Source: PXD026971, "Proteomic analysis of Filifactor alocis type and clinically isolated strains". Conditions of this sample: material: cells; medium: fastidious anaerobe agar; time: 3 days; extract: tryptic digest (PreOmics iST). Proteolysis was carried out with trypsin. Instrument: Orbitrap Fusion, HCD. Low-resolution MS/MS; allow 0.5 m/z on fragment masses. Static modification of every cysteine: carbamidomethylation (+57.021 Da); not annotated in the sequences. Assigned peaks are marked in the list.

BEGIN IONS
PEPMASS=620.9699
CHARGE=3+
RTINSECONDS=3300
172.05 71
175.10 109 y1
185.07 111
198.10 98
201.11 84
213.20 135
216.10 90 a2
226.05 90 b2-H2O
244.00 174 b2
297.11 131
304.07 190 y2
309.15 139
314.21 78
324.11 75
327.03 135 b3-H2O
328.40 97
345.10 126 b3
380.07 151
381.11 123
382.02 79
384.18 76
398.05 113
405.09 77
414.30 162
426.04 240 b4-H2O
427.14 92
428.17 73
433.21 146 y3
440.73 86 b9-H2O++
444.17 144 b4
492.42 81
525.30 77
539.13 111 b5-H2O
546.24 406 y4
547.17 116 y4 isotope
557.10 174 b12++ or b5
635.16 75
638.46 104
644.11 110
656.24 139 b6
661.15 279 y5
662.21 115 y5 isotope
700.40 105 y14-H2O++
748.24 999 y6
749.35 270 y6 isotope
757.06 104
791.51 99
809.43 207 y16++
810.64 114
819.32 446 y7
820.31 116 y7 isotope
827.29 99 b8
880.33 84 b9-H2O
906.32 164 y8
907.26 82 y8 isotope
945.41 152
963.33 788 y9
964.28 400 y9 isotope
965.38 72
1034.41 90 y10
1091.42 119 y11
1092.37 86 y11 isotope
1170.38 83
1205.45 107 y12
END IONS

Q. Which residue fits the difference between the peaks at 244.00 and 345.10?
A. The gap amounts to 101.10; the matching residue is threonine (T) at residue mass 101.05.

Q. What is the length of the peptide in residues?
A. 18 residues.

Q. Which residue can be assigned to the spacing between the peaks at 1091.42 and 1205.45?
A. A difference of 114.03 is observed; it matches asparagine (N), residue mass 114.04.

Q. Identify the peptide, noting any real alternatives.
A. ENTVIVNGAGSASDIEER
Confidence in the match: 0.99

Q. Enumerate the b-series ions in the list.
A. b2, b3, b4, b6 and b8.

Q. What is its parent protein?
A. Chaperonin GroEL (groEL, D6GT67), residues 326 to 343.